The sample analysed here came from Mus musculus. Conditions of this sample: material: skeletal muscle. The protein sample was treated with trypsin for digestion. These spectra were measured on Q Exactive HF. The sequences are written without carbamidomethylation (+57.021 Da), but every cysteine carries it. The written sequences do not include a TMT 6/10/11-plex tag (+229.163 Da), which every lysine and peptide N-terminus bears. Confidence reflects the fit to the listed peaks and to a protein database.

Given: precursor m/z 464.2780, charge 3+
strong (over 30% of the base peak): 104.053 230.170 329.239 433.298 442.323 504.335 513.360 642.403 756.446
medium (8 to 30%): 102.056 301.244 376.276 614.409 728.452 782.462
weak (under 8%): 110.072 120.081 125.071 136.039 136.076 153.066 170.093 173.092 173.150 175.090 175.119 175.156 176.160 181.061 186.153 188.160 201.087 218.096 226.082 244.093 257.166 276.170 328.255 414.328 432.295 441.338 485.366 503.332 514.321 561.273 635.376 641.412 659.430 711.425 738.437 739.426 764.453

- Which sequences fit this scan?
  #1 VIAENMAGK [almost certain, 99%]

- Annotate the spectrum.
  102.056: imm(E); 104.053: imm(M); 173.092: internal AE-28; 201.087: internal AE; 226.082: internal EN-18; 230.170: tag ion; 244.093: internal EN; 301.244: a1; 329.239: b1; 376.276: y1; 414.328: a2; 433.298: y2; 442.323: b2; 485.366: a3; 504.335: y3; 513.360: b3; 614.409: a4; 635.376: y4; 642.403: b4; 728.452: a5; 738.437: b5-18; 739.426: b5-17; 756.446: b5

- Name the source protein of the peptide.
  Titin (Ttn, A2ASS6), residues 23122 to 23130.

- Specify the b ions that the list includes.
  b1, b2, b3, b4 and b5.

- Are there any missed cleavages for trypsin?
  Count: 0.

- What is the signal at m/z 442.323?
  At m/z 442.323: b2, corresponding to the first 2 residues (VI), charge 1+.